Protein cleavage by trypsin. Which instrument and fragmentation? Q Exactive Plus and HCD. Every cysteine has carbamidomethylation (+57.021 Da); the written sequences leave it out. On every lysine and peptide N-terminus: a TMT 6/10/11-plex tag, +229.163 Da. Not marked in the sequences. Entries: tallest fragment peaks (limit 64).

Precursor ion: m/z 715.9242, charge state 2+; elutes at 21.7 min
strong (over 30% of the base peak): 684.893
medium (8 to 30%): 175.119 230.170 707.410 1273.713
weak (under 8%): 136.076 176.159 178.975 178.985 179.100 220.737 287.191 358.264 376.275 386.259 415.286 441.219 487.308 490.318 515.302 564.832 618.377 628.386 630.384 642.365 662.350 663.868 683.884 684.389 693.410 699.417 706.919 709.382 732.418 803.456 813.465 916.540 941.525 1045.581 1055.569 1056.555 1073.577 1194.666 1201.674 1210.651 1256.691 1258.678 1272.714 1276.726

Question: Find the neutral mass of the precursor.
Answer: Result 1429.834 Da; calc: (m/z − 1.00728) × 2.

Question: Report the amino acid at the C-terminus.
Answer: K, that is, lysine.

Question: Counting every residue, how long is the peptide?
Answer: Residue count: 9.

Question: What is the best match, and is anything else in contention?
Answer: GVELANQNK, 99%

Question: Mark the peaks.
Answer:
y1: 376.275
y2: 490.318
y3: 618.377
y4: 732.418
y5: 803.456
y6: 916.540
y7: 1045.581
b1: 287.191
b2: 386.259
b3: 515.302
b4: 628.386
b5: 699.417
b6: 813.465
b7: 941.525
b8: 1055.569
a2: 358.264
a3: 487.308
precursor-H2O²⁺: 706.919
precursor-NH3²⁺: 707.410
intact tag: 230.170

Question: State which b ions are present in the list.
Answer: b1, b2, b3, b4, b5, b6, b7 and b8.

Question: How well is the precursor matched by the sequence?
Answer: Calc. m/z 715.9220, error +3.1 ppm.